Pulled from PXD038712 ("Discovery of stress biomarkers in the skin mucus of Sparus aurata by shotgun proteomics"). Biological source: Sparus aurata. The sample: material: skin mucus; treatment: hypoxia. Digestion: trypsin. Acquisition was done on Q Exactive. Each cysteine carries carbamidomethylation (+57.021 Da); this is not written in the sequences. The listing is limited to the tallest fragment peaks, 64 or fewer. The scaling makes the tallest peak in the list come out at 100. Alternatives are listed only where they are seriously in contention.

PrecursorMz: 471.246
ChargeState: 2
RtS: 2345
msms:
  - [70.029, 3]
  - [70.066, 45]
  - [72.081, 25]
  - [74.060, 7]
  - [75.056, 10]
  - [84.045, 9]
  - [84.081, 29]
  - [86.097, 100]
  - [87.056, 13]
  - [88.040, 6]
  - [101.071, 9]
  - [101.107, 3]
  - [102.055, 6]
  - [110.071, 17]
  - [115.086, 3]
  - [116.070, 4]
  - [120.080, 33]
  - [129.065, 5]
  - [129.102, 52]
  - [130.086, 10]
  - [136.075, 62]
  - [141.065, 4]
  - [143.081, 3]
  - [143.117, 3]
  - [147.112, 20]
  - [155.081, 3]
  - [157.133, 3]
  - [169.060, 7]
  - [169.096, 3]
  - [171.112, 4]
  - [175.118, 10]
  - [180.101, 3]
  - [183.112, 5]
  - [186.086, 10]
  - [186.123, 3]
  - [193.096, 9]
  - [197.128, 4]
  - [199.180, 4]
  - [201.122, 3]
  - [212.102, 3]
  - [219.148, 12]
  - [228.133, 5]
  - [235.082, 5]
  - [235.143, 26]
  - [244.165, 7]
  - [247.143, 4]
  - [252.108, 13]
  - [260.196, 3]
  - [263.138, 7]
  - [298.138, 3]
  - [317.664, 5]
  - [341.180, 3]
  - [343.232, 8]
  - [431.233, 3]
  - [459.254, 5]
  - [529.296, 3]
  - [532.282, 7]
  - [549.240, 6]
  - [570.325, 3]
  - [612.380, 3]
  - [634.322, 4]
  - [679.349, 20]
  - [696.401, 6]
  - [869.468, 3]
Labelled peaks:
y1 +R: 175.118
y4 +QAG: 431.233
y5 +T: 532.282
y6 +F: 679.349
b2 +YV: 263.138
a2: 235.143
Imm-V: 72.081
Imm-T: 74.060
Imm-Q-NH3: 84.045
Imm-Q: 101.071
Imm-F: 120.080
Imm-Y: 136.075
What it could be:
1) YVFTQAGR - 0.95
Modifications: none | Chemical formula: C43H64N12O12 | Precursor neutral mass: 940.477 Da | Order taken from the database: Y1-V2, Q5-G7